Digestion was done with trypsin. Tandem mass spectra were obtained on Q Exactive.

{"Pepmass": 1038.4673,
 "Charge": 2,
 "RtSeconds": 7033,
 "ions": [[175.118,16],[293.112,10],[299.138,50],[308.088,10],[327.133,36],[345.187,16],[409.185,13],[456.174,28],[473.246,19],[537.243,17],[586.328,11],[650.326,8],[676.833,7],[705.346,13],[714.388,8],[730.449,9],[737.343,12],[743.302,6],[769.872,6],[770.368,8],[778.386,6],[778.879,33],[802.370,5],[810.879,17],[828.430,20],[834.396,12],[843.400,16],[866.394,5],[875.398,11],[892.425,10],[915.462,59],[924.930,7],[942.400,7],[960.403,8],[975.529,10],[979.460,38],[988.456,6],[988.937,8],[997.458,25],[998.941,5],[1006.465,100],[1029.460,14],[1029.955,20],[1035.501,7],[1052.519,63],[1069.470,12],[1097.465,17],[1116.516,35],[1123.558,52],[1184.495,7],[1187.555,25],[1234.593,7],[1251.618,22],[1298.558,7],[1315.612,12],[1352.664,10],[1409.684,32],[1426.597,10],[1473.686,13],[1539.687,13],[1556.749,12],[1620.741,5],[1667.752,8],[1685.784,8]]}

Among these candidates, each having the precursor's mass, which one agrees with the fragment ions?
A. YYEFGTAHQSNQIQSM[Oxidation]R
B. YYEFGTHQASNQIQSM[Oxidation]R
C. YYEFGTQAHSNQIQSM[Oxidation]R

YYEFGTQAHSNQIQSM[Oxidation]R, option C.

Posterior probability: 99%
Fragment assignments:
175.118  y1
293.112  internal-YE
299.138  a2
327.133  b2
345.187  y3-CH4SO
409.185  y3
456.174  b3
473.246  y4-CH4SO
537.243  y4
586.328  y5-CH4SO
650.326  y5
705.346  y13-CH4SO++
714.388  y6-CH4SO
737.343  y13++
743.302  b6-H2O
778.386  y6
778.879  y14-CH4SO++
802.370  y14-NH3++
810.879  y14++
828.430  y7-CH4SO
843.400  y15-CH4SO++
866.394  y15-H2O++
875.398  y15++
892.425  y7
915.462  y8-CH4SO
942.400  b8-H2O
960.403  b8
979.460  y8
1006.465  precursor-CH4SO++
1029.460  precursor-H2O++
1029.955  precursor-NH3++
1052.519  y9-CH4SO
1069.470  a9
1097.465  b9
1116.516  y9
1123.558  y10-CH4SO
1184.495  b10
1187.555  y10
1251.618  y11-CH4SO
1315.612  y11
1352.664  y12-CH4SO
1409.684  y13-CH4SO
1426.597  b12
1473.686  y13
1539.687  b13
1556.749  y14-CH4SO
1620.741  y14
1667.752  b14
1685.784  y15-CH4SO